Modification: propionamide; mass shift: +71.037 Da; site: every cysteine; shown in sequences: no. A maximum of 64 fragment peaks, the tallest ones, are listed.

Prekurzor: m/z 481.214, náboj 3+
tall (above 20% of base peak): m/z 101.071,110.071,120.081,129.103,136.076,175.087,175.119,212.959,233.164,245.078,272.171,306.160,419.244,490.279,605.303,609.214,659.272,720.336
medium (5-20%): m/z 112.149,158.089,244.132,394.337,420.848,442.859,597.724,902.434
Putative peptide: DESNYLDDALMR
Match probability: 99%
Lower-ranked matches: none found
Molecular formula: C59H92N16O24S; Monoisotopic mass: 1440.6191 Da; Explained intensity: 44%; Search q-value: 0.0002; Protein: Annexin A4 (ANXA4, P13214); Protein positions: 161-172
What each peak is: y6 720.34, imm. Y 136.08, y5 605.30, y4 490.28, y1 175.12, y3 419.24, b2 245.08, b5 609.21, y2 306.16

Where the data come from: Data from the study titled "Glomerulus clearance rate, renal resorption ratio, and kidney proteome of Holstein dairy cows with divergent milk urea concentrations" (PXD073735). In terms of species, the sample is from Bos taurus. The sample: strain: German Holstein; material: kidney cortex and medulla; medium: total mixed ration, 15% crude protein. Enzyme: trypsin. Instrument | Q Exactive HF.